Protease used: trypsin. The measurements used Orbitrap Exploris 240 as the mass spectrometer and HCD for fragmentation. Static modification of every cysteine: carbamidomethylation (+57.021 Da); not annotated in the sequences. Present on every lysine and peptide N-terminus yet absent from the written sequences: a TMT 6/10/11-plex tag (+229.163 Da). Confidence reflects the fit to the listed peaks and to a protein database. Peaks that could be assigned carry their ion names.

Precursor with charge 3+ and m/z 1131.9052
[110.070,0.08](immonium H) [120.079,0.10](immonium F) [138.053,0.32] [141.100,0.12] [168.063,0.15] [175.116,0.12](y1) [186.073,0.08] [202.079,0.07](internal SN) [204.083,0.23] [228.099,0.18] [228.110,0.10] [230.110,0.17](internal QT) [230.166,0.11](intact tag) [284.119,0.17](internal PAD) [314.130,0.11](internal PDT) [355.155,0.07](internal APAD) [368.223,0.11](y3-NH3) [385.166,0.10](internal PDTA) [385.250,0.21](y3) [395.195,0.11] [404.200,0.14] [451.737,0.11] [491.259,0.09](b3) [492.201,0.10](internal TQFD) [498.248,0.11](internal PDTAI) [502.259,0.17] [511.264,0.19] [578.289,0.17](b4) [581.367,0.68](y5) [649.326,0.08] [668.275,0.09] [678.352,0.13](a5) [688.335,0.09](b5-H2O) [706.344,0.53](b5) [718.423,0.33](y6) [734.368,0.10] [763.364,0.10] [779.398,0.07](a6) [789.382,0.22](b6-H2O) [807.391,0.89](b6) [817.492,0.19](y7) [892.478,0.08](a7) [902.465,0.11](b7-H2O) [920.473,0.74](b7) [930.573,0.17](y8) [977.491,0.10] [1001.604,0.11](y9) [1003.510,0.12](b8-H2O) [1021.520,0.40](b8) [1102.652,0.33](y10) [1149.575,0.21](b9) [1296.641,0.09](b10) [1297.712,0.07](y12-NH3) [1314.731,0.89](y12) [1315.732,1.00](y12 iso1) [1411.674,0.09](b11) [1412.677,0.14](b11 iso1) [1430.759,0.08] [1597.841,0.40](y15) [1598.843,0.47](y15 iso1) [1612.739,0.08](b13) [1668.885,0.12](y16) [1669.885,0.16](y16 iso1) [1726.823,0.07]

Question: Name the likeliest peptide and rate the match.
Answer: SSSSQTLTQFDSNIAPADPDTAIVHPVPIR
ID confidence: 0.99
Lower-ranked matches: n/a